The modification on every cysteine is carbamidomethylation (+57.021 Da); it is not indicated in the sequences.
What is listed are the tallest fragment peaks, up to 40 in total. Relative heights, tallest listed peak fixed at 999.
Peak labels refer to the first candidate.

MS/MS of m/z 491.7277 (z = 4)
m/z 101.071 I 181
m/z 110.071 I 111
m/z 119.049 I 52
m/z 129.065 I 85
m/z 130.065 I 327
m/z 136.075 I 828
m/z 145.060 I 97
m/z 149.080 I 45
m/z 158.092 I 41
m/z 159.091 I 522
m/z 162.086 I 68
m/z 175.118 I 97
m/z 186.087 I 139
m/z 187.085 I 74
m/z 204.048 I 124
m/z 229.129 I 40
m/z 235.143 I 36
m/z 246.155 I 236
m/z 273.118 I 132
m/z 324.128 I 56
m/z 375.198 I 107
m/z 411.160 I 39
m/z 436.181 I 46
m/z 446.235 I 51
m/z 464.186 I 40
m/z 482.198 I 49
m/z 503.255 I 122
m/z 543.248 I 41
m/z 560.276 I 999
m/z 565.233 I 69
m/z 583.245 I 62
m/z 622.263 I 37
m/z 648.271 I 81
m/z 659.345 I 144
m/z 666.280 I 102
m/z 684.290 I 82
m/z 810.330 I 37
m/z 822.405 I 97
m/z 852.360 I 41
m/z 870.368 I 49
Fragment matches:
  175.118 y1
  246.155 y2
  375.198 y3
  446.235 y4
  503.255 y5
  560.276 y6
  659.345 y7
  822.405 y8
  324.128 b3
  411.160 b4
  482.198 b5
  583.245 b6
  684.290 b7
  870.368 b8
  158.092 y1-NH3
  229.129 y2-NH3
  543.248 y6-NH3
  464.186 b5-H2O
  565.233 b6-H2O
  666.280 b7-H2O
  852.360 b8-H2O
  129.065 internal GA
  145.060 internal SG
  186.087 internal GQ
  273.118 internal SGQ
  436.181 internal SGQY
  101.071 Q immonium
  110.071 H immonium
  136.075 Y immonium
  159.091 W immonium
Assignment: N(deam)AHSATTWSGQYVGGAEAR (90%)
Intensity explained: 84%
Bond coverage: 14 of 18
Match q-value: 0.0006
Source protein: Streptavidin (P22629)
Position in protein: 109-127
Residues whose order the peaks leave open: N1-H3, S9-Q11

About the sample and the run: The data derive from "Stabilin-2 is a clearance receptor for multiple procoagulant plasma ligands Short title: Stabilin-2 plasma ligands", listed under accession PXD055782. The sample was obtained from Homo sapiens. Recorded for this sample: material: cultured cells incubated with human plasma; treatment: human plasma and biotin (TurboID proximity labeling); extract: streptavidin pull-down of biotinylated proteins. The sample was digested using trypsin. How were the spectra acquired? On Q Exactive, using HCD.